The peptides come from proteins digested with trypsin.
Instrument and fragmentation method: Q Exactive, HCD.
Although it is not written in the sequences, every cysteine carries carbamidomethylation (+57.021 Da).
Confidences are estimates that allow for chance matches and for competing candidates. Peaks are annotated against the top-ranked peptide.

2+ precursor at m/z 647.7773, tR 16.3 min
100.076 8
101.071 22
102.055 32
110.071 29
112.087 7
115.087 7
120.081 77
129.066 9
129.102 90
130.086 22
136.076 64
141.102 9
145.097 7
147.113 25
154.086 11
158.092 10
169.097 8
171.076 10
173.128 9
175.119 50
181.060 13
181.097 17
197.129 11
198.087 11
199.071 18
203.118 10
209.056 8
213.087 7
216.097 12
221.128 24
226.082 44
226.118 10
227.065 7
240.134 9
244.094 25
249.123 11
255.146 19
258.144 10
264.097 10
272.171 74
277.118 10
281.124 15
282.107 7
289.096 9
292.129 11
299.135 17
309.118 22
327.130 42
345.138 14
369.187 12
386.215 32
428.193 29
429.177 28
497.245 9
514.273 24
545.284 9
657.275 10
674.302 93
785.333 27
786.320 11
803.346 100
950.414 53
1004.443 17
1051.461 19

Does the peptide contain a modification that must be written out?
None.

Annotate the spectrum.
y6 at 803.346; y5 at 674.302; imm(F) at 120.081; y2 at 272.171; y7 at 950.414; y1 at 175.119; b2-H2O at 226.082; b3-H2O at 327.130; y3 at 386.215; a1 at 102.055; y6-H2O at 785.333; b2 at 244.094; int(TF-CO) at 221.128; y4 at 514.273; imm(Q) at 101.071; y8 at 1051.461; y2-NH3 at 255.146; b3 at 345.138; a2 at 216.097; y3-NH3 at 369.187; y6-NH3 at 786.320; int(TF) at 249.123; y1-NH3 at 158.092; y5-NH3 at 657.275; int(FE) at 277.118; y4-NH3 at 497.245; int(CQ) at 289.096; imm(R-NH3) at 112.087; b2-NH3 at 227.065

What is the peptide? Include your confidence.
ENTFECQNPR
Conf.: 99%

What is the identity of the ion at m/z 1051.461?
Peak m/z 1051.461 -> y8: the last 8 residues (TFECQNPR), charge 1+.